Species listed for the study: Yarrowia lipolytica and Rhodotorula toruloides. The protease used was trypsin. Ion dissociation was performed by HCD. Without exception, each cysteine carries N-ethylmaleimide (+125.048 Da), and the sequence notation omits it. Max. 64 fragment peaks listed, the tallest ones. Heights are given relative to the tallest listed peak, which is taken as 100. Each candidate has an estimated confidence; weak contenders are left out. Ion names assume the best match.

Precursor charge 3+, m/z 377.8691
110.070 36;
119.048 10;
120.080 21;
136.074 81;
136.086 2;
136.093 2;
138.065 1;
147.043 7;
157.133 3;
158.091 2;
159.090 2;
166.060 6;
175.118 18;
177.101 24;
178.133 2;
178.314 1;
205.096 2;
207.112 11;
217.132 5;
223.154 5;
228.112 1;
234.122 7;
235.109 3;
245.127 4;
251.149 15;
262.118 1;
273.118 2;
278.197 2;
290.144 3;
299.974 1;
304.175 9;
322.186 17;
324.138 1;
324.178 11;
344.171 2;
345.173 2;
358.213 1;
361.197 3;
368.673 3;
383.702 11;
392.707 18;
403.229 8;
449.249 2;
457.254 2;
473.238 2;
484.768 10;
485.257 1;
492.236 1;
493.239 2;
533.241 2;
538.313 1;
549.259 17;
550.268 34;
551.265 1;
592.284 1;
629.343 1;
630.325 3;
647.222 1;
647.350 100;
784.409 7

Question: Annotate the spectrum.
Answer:
110.07  H immonium
120.08  F immonium
136.07  Y immonium
158.09  y1-NH3
175.12  y1
207.11  a2
217.13  internal PF-CO
223.15  internal LH-CO
234.12  b4-H2O++
235.11  b2
245.13  internal PF
251.15  internal LH
273.12  y2-NH3
290.14  y2
322.19  internal ALH
324.18  y5++
358.21  internal PFL
383.70  y6-H2O++
392.71  y6++
403.23  y3
449.25  y7++
473.24  internal PFLD
484.77  y8++
629.34  y5-H2O
630.33  y5-NH3
647.35  y5
784.41  y6

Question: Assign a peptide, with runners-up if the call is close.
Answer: YALHPFLDR
Confidence: 99%

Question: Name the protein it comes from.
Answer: Valine--tRNA ligase, mitochondrial (AAT19DRAFT_16528, A0A2T0A3L0, Rhodotorula toruloides), residues 429 to 437 (other genes whose proteins hold it: 3).